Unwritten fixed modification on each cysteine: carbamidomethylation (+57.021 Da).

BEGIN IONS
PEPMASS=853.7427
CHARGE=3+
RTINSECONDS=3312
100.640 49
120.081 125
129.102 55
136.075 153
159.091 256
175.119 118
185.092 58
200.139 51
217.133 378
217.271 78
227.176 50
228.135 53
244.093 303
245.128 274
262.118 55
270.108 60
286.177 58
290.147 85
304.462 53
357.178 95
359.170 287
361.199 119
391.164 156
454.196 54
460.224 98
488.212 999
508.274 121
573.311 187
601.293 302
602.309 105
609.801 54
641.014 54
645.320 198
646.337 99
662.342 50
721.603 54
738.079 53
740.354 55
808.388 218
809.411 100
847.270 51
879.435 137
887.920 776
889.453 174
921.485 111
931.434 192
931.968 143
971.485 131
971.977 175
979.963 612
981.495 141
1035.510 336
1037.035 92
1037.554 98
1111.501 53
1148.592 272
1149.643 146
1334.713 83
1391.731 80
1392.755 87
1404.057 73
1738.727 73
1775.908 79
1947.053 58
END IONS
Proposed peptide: PFNEIPSPGDNGWLNLYHFWR
Estimated confidence: high, 99%
Chemical formula: C122H163N31O31 | Mass error: -2.7 ppm | Backbone bonds with an ion: 14 of 20 | Observed mass: 2558.206 Da | Residues the ladder does not order: P1-F2, P8-W13
Annotation: 488.21 b4 | 887.92 y14++ | 979.96 y16++ | 217.13 a2 | 1035.51 y7 | 244.09 internal-NE | 601.29 b5 | 359.17 b3 | 245.13 b2 | 1148.59 y8 | 159.09 Imm-W | 808.39 y5 | 645.32 y4 | 931.43 y15++ | 136.08 Imm-Y | 120.08 Imm-F | 508.27 y3 | 361.20 y2 | 175.12 y1 | 921.49 y6 | 357.18 internal-NEI | 270.11 internal-PGD | 185.09 internal-PS | 262.12 internal-FN | 228.14 internal-LN | 200.14 internal-LN-CO

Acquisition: Organism of origin: Homo sapiens. Digest: trypsin. Fragmentation was carried out by HCD.